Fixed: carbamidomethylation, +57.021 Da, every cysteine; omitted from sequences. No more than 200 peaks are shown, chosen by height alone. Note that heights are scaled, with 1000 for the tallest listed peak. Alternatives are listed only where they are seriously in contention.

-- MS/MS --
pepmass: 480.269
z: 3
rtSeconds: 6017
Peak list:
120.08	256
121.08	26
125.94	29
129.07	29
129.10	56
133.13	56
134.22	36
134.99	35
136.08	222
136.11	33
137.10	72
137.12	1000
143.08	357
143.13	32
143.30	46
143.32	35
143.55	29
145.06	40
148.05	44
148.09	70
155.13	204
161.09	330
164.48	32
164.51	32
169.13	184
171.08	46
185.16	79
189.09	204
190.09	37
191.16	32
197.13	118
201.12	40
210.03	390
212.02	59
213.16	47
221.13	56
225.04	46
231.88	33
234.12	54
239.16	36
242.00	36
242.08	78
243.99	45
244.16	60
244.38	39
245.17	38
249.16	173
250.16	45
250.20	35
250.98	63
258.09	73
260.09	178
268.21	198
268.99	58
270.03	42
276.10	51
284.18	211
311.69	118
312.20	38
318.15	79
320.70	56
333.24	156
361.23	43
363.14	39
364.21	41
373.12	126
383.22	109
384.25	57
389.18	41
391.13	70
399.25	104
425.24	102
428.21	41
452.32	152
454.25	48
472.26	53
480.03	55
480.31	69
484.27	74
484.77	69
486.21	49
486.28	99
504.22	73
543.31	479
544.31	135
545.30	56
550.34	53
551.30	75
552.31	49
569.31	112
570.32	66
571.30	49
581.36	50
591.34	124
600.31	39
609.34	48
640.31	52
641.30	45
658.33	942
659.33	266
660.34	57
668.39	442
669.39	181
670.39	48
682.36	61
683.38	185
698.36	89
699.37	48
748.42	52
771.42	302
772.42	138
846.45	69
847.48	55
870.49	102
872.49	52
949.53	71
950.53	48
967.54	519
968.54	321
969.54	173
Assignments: {"155.13": "y1", "268.21": "y2", "399.25": "y3", "486.28": "y4", "543.31": "y5", "658.33": "y6", "771.42": "y7", "870.49": "y8", "967.54": "y9", "484.27": "y9(2+)", "189.09": "b2", "472.26": "b4", "668.39": "b6", "137.12": "y1-H2O", "641.30": "y6-NH3", "949.53": "y9-H2O", "171.08": "b2-H2O", "318.15": "b3-H2O", "161.09": "a2", "145.06": "GS internal", "169.13": "PV-CO internal", "185.16": "VI-CO internal", "197.13": "PV internal", "213.16": "VI internal", "242.08": "DGS-H2O internal", "258.09": "GSM-H2O internal", "260.09": "DGS internal", "276.10": "GSM internal", "284.18": "FK[Label:13C(6)15N(2)] internal", "333.24": "K[Label:13C(6)15N(2)]PV internal", "389.18": "GSML internal", "391.13": "DGSM internal", "425.24": "PVID internal", "480.31": "FK[Label:13C(6)15N(2)]PV internal", "120.08": "immonium F", "121.08": "immonium F iso1", "484.77": "y9(2+) iso1", "544.31": "y5 iso1", "659.33": "y6 iso1", "660.34": "y6 iso2", "669.39": "b6 iso1", "670.39": "b6 iso2", "772.42": "y7 iso1", "950.53": "y9-H2O iso1", "968.54": "y9 iso1", "969.54": "y9 iso2"}
Best match: STFK[Label:13C(6)15N(2)]PVIDGSMLK[Label:13C(6)15N(2)]
Estimated probability: 0.99
Modified residues: a heavy SILAC label on K4 and a heavy SILAC label on K13
Elemental formula: C52[13C]12H107N11[15N]4O19S
Calculated monoisotopic mass: 1437.7872 Da
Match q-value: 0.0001
Protein: MAP7 domain-containing protein 3 (MAP7D3, Q8IWC1)
Organism: Homo sapiens
Observed mass: 1437.785 Da

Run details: This sample is of Homo sapiens origin. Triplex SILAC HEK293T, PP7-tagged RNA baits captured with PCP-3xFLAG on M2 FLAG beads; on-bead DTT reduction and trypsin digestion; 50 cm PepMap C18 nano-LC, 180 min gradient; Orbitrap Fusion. The sample: strain: HEK293T; material: cells; extract: FLAG pull-down of PP7-tagged RNA. Digestion protease: trypsin. Precursors were fragmented using HCD; instrument: Orbitrap Fusion.